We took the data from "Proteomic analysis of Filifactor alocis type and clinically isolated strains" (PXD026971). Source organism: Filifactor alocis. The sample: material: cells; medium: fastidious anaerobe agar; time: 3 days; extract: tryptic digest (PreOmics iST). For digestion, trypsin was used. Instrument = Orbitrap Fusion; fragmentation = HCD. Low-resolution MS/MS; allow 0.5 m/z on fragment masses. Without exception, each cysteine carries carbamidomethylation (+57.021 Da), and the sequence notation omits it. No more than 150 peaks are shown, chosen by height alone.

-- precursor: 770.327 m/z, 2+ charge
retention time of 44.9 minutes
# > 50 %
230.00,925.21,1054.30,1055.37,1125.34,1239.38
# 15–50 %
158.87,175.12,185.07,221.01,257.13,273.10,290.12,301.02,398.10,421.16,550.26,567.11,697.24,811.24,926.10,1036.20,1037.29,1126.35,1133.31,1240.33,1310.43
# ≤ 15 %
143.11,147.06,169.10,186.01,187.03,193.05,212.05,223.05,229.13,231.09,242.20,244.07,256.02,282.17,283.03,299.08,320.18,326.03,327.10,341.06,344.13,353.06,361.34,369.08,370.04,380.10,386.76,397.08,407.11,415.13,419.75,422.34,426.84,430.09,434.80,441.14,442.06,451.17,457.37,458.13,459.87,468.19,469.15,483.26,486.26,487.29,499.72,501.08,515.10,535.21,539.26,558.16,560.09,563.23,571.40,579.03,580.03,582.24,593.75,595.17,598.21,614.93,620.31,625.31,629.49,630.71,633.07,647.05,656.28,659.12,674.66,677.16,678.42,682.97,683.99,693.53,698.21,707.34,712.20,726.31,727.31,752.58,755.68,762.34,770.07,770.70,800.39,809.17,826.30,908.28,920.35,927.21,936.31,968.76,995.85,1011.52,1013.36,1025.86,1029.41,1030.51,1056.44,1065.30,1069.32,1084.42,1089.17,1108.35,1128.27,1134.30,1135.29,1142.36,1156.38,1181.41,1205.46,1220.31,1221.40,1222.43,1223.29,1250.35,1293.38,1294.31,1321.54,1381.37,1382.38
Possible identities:
  SAAANAENNFEMDR (confidence 99%)
Modified residues: none
Backbone bonds with an ion: 12 of 13
Precursor neutral mass: 1538.639 Da
Annotation:
- y1, 175.12
- y2, 290.12
- y3, 421.16
- y4, 550.26
- y5, 697.24
- y6, 811.24
- y7, 925.21
- y8, 1054.30
- y9, 1125.34
- y9(2+), 563.23
- y10, 1239.38
- y10(2+), 620.31
- y11, 1310.43
- y12, 1381.37
- b2, 158.87
- b3, 230.00
- b4, 301.02
- b5, 415.13
- b6, 486.26
- b12, 1250.35
- y7-17, 908.28
- y9-17, 1108.35
- y11-17, 1293.38
- b3-18, 212.05
- b4-18, 283.03
- b5-18, 397.08
- b5-17, 398.10
- b6-18, 468.19
- b6-17, 469.15
- b7-17, 598.21
- b8-17, 712.20
- b9-17, 826.30
- a4 or y2-17, 273.10
- a12 or y10-17, 1222.43
- y3 iso1, 422.34
- b6 iso1, 487.29
- y5 iso1, 698.21
- y7 iso1, 926.10
- y8 iso1, 1055.37
- y9 iso1, 1126.35
- y10 iso1, 1240.33
- y11-17 iso1, 1294.31
- y12 iso1, 1382.38